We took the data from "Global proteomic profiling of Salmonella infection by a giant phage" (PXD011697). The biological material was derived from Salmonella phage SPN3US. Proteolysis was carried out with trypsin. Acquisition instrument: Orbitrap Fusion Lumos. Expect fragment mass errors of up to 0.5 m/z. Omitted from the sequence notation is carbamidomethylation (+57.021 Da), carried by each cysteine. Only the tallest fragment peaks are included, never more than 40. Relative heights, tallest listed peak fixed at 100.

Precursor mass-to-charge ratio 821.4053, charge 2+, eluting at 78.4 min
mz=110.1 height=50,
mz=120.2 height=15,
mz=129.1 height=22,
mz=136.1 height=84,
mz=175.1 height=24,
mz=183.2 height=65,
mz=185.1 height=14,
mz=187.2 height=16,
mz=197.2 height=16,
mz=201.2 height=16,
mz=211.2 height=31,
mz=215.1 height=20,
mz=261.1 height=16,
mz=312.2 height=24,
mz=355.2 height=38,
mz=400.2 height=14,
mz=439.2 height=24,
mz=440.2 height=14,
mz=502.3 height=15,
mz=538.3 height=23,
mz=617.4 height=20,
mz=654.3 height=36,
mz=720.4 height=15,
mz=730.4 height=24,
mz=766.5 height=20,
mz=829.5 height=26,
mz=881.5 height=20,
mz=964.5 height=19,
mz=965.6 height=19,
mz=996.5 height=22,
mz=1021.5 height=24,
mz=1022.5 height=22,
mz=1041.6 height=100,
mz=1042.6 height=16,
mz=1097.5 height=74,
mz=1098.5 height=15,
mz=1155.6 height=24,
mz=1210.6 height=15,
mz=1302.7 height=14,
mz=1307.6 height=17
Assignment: (pyro)-QILTDNMDILHAM(ox)K (prob. 0.55)
Precursor neutral mass: 1640.796 Da
Fragment ions: 502.3 y4, 439.2 b4, 129.1 y1-H2O, 197.2 a2, 110.1 immonium H